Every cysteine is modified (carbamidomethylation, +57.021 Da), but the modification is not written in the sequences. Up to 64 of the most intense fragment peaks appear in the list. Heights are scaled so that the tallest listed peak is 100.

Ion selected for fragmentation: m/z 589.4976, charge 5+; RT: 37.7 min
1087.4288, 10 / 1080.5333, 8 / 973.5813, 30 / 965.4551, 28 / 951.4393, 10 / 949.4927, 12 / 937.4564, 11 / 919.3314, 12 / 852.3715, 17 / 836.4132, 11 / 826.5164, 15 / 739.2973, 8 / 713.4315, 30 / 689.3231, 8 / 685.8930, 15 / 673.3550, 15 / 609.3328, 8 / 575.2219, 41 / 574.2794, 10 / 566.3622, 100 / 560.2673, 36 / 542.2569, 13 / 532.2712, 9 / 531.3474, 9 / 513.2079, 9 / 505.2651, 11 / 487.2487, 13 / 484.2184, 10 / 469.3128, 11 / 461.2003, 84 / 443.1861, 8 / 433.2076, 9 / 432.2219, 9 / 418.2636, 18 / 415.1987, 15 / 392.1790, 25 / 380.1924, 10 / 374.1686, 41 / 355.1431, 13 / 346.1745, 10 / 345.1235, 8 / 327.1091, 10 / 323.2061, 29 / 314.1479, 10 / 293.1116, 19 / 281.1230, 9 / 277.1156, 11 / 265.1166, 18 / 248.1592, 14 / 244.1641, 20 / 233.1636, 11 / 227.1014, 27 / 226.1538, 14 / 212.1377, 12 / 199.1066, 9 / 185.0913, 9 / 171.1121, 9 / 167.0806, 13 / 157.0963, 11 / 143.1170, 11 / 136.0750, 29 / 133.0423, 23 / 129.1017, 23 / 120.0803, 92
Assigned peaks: 120.0803 -> immonium F, 129.1017 -> y1-18, 133.0423 -> immonium C(cam), 136.0750 -> immonium Y, 226.1538 -> y2-18, 244.1641 -> y2, 323.2061 -> PPK internal, 327.1091 -> CPS-18 internal, 345.1235 -> CPS internal, 355.1431 -> PPC internal, 374.1686 -> PEF internal, 415.1987 -> b4, 469.3128 -> y4, 513.2079 -> PSCPA internal, 542.2569 -> PAPEF internal, 566.3622 -> y5, 575.2219 -> b5, 685.8930 -> y13^2, 713.4315 -> y6, 826.5164 -> y7, 919.3314 -> b8, 973.5813 -> y8, 1087.4288 -> b10
Peptide candidates:
- YGPPCPSCPAPEFLGGPSVFLFPPKPK	90%
Elemental formula: C140H203N31O35S2 | Precursor error: +0.6 ppm | Bonds covered: 11 of 26 | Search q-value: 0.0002 | Protein's organism: Homo sapiens | Order not fixed by the main ion series: Y1-P4, P6-C8, P9-A10, P11-L14, G15-V19, P24-K25, P26-K27

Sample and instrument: Species: Homo sapiens. Sample details: material: serum; clinical group: HLA-conferred type 1 diabetes risk; time: time of delivery. The sample was digested using trypsin. The peptide ions were fragmented by HCD; the mass spectrometer was Q Exactive HF.